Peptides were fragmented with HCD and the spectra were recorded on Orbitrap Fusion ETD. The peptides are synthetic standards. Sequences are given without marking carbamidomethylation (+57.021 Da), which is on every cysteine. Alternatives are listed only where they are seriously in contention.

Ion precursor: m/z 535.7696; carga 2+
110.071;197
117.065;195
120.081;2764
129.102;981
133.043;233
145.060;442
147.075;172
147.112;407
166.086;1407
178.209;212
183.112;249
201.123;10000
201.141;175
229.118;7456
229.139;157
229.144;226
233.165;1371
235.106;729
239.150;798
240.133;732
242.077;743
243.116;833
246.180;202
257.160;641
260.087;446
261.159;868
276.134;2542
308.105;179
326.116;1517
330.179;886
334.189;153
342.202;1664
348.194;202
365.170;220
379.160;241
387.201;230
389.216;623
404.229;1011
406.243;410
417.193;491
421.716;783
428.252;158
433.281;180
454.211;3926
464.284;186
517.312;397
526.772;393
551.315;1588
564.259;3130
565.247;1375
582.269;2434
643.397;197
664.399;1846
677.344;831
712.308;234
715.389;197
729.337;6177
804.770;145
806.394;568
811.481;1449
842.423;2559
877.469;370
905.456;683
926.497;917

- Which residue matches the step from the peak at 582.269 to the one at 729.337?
  Here the gap is 147.068, a match for phenylalanine (F) with its residue mass of 147.068.

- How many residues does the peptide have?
  Peptide length = 8 residues.

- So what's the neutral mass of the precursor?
  The m/z less the proton mass (1.00728), all multiplied by 2, is 1069.525 Da.

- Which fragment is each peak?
  166.086 = y1+; 326.116 = y2+; 454.211 = y3+; 582.269 = y4+; 729.337 = y5+; 365.170 = y5++; 842.423 = y6+; 421.716 = y6++; 229.118 = b2+; 342.202 = b3+; 905.456 = b7+; 308.105 = y2-H2O+; 564.259 = y4-H2O+; 565.247 = y4-NH3+; 712.308 = y5-NH3+; 201.123 = a2+; 233.165 = int. IF-CO; 257.160 = int. QK; 261.159 = int. IF; 276.134 = int. FQ; 389.216 = int. IFQ; 404.229 = int. FQK; 417.193 = int. QKC; 517.312 = int. IFQK; 120.081 = Imm-F; 133.043 = Imm-C(cam)

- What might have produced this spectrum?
  DLIFQKCF
Confidence: 0.99

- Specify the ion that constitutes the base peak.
  m/z 201.123 is labelled a2+, which refers to the first 2 residues (DL), charge 1+, minus CO.

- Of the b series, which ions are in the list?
  b2, b3 and b7.